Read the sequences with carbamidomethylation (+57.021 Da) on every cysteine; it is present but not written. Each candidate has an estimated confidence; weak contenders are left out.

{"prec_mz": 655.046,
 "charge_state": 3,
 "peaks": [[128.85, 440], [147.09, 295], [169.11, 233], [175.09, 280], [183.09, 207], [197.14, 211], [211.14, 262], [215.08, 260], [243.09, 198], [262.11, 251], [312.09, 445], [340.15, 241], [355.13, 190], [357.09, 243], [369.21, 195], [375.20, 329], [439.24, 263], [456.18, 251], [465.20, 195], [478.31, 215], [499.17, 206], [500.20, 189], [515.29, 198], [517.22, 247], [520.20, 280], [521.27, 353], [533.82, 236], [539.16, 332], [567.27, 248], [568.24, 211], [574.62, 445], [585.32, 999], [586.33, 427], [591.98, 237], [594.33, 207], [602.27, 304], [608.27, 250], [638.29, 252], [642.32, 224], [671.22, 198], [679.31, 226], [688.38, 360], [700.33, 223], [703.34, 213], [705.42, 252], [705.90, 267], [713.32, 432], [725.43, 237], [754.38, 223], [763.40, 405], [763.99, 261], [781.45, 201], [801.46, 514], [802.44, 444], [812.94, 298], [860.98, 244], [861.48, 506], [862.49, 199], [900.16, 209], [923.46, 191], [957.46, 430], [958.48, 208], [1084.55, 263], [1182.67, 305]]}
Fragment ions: 147.09 y1, 215.08 a3, 243.09 b3, 262.11 y2, 312.09 a4, 340.15 b4, 375.20 y3, 439.24 b5, 567.27 y5-H2O, 574.62 y15+++, 585.32 y5, 586.33 y5 isotope, 591.98 y10++, 705.90 y12++, 713.32 y6, 763.40 y13++ or b8-H2O, 781.45 b8, 812.94 y14++, 861.48 y15++, 900.16 b17-H2O++, 1182.67 y10
Best hit: AGNPVDKVVEQLKPLLDK
Confidence in the match: secure
Modified residues: none
Explained intensity: 40%
From protein: 6-phosphogluconate dehydrogenase, decarboxylating (Tery_1834, Q114I4)

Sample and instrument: Species of origin: Trichodesmium erythraeum IMS101. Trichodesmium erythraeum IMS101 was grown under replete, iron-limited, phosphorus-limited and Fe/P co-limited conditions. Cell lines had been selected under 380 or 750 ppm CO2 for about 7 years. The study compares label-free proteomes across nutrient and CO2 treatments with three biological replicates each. The sample: strain: IMS101. The digestion used trypsin. Instrument of acquisition: Orbitrap Fusion. Fragments were measured at unit resolution, so match them within 0.5 m/z.